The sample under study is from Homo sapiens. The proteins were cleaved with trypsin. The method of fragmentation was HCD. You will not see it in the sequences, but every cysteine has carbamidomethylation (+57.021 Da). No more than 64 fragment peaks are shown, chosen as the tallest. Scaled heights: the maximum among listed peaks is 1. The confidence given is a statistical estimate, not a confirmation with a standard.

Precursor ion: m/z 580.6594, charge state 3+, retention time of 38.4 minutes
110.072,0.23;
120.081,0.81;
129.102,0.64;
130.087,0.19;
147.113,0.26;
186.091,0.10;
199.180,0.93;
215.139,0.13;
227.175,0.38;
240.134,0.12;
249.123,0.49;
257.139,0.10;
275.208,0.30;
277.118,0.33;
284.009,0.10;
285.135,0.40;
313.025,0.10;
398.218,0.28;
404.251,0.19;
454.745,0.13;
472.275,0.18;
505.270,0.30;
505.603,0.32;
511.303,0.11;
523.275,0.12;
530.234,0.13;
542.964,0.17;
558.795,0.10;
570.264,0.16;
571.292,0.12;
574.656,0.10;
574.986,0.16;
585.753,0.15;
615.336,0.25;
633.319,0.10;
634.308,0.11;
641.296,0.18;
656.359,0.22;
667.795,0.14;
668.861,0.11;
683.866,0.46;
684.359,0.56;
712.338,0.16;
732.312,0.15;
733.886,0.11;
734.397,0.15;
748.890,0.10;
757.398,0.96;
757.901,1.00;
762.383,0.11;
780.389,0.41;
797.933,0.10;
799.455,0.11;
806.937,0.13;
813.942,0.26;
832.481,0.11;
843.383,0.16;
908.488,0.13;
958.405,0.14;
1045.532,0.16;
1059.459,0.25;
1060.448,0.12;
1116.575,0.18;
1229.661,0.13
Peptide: LLFHLAHKFNDEKK, probability 99%
Mods: none
Calculated mass: 1738.9519 Da
Precursor error: +2.6 ppm
Explained intensity: 69%
Protein match: Intraflagellar transport protein 56 (IFT56, A0AVF1)
Precursor neutral mass: 1738.956 Da
Order not shown by the fragments: N10-D11
Peak labels: 110.07 is imm. H | 120.08 is imm. F | 129.10 is y1-H2O | 130.09 is y1-NH3 | 147.11 is y1 | 199.18 is a2 | 227.18 is b2 | 257.14 is int FH-CO | 275.21 is y2 | 285.14 is int FH | 398.22 is int LFH | 404.25 is y3 | 454.75 is y7^2 | 472.28 is b8-NH3^2 | 505.27 is y12^3 | 505.60 is y12^3 isotope | 511.30 is b4 | 523.28 is y8^2 | 542.96 is y13^3 | 558.80 is y9^2 | 574.66 is p-H2O^3 | 574.99 is p-NH3^3 | 615.34 is y10^2 | 633.32 is y5 | 668.86 is b11^2 | 683.87 is y11^2 | 748.89 is y12-NH3^2 | 757.40 is y12^2 | 757.90 is y12^2 isotope | 762.38 is y6-H2O | 780.39 is y6 | 813.94 is y13^2 | 832.48 is b7 | 908.49 is y7 | 1116.58 is y9 | 1229.66 is y10